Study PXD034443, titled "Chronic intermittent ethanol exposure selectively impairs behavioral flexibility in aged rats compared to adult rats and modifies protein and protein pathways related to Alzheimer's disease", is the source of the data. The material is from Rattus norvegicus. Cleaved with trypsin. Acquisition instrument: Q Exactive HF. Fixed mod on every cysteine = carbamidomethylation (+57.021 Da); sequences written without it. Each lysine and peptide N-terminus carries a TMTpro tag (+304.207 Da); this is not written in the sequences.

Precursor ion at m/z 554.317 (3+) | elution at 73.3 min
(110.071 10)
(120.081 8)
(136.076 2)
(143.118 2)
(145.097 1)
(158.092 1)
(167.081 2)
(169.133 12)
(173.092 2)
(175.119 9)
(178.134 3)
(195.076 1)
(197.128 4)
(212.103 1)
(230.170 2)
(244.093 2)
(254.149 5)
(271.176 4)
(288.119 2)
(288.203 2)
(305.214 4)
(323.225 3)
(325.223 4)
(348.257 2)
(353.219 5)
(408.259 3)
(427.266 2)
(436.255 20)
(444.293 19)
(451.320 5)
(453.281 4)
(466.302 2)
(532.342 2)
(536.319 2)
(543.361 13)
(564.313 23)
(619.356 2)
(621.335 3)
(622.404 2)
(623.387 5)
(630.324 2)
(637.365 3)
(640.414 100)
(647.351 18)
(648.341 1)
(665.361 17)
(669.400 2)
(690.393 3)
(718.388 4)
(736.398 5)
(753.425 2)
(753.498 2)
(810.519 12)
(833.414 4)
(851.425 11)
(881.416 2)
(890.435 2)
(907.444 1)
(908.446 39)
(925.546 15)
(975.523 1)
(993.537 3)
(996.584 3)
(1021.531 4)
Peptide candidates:
1) MQTADGLPVGVLR, 99%
Modified residues: only the fixed ones | Bonds covered: 11 of 12 | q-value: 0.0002 | Protein match: La ribonucleoprotein domain family, member 6 (Predicted) (Larp6, A6J549) | Position in protein: 458-470 | Protein's organism: Rattus norvegicus | Measured neutral mass: 1659.929 Da | Stretches of unproven order: G10-V11
Peak identities:
- int(TA-CO), 145.097
- y1-NH3, 158.092
- int(PV-CO), 169.133
- int(TA), 173.092
- y1, 175.119
- int(PV), 197.128
- int(ADG), 244.093
- int(PVG), 254.149
- y2-NH3, 271.176
- int(TAD), 288.119
- y2, 288.203
- intact tag, 305.214
- int(PVGV), 353.219
- a1, 408.259
- y4-NH3, 427.266
- b1, 436.255
- y4, 444.293
- int(PVGVL), 466.302
- a2, 536.319
- y5, 543.361
- b2, 564.313
- y6-NH3, 623.387
- a3, 637.365
- y6, 640.414
- b3-H2O, 647.351
- b3, 665.361
- b4-H2O, 718.388
- b4, 736.398
- y7, 753.498
- y8, 810.519
- b5-H2O, 833.414
- b5, 851.425
- b6-H2O, 890.435
- b6, 908.446
- y9, 925.546
- a7, 993.537
- y10, 996.584
- b7, 1021.531